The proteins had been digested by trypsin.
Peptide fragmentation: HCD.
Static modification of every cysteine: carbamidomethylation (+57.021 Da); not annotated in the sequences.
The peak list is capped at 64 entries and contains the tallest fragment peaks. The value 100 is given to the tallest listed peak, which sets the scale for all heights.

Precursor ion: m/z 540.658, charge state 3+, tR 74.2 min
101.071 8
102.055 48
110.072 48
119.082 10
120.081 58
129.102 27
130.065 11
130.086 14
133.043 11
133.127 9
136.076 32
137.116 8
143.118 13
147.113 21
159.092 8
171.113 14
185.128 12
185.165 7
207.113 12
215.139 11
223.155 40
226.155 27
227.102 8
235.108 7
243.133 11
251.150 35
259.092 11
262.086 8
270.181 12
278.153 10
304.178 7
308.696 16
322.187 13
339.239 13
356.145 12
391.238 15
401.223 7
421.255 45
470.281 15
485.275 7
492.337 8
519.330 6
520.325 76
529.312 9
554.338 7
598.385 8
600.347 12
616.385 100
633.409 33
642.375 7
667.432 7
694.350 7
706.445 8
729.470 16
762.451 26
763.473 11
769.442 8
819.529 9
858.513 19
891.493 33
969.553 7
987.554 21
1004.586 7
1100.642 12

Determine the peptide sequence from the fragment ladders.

Neutral mass 1618.952 Da (precursor m/z 540.658, 3+).

y ions in order from the C-terminus, measured from water plus a proton (19.018):
y1 147.113: +128.095 = K
y2 278.153: +131.040 = M
y3 391.238: +113.085 = L/I
y4 519.330: +128.092 = K
y5 616.385: +97.055 = P
y6 729.470: +113.085 = L/I
y7 858.513: +129.043 = E
y8 987.554: +129.041 = E
y9 1100.642: +113.088 = L/I
Delta (MH+ - last y): 519.32 = an unresolved gap

For the b series, read from the N-terminus and start from a proton (1.007):
b2 251.150: +250.143 = a gap that could be H + L/I
b3 322.187: +71.037 = A
b4 421.255: +99.068 = V
b5 520.325: +99.070 = V
b6 633.409: +113.084 = L/I
b7 762.451: +129.042 = E
b8 891.493: +129.042 = E
b9 1004.586: +113.093 = L/I

These steps get as far as [gap 250.143]AVVLEELPKLMK, leaving the gaps open. L is written for L/I.

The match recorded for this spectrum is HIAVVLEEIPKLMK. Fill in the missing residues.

HI accounts for the 250.143 gap (calc. 250.143).
Whole peptide: calculated 1618.948 Da, measured 1618.952.

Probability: 0.99
Fragment matches: 147.113: y1, 278.153: y2, 391.238: y3, 519.330: y4, 616.385: y5, 308.696: y5(2+), 729.470: y6, 858.513: y7, 987.554: y8, 1100.642: y9, 251.150: b2, 322.187: b3, 421.255: b4, 520.325: b5, 633.409: b6, 762.451: b7, 891.493: b8, 1004.586: b9, 129.102: y1-18, 130.086: y1-17, 969.553: y8-18, 485.275: y8-18(2+), 304.178: b3-18, 223.155: a2, 143.118: int AV-28, 171.113: int AV, 185.128: int IA, 215.139: int LE-28, 226.155: int PK, 243.133: int LE, 259.092: int EE, 270.181: int AVV, 339.239: int IPK, 470.281: int PKLM, 102.055: imm E, 110.072: imm H